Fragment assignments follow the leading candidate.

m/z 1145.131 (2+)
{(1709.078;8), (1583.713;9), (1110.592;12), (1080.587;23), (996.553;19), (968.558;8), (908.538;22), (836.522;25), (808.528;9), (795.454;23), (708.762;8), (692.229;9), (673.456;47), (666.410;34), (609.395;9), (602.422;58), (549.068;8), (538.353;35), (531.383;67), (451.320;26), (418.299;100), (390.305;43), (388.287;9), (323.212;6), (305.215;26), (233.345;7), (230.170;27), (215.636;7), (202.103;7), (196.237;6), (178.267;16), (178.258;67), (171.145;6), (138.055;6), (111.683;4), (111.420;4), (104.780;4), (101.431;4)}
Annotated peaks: {"y_1": 451.320, "y_2": 538.353, "y_3": 609.395, "y_4": 666.410, "y_5": 795.454, "y_6": 908.538, "y_8": 1080.587, "b_1": 418.299, "b_2": 531.383, "b_3": 602.422, "b_4": 673.456, "b_5": 836.522, "b_6": 996.553, "b_7": 1110.592, "a_1": 390.305, "a_5": 808.528, "a_6": 968.558, "tag ion": 305.215}
Rank 1: (tmtpro)-LIAAYC(cam)NVGDIEGASK(tmtpro) (0.99)
Mods: a TMTpro tag on the N-terminus, carbamidomethylation on C6 and a TMTpro tag on K16
Matched intensity: 73%
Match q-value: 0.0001
Protein: Leucine-rich PPR motif-containing protein, mitochondrial (Lrpprc, Q6PB66)
Observed mass: 2288.247 Da

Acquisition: Origin (species): Mus musculus. Sample conditions: material: heart. Protein digestion was performed with trypsin. Peptides were fragmented with HCD and the spectra were recorded on Orbitrap Fusion Lumos.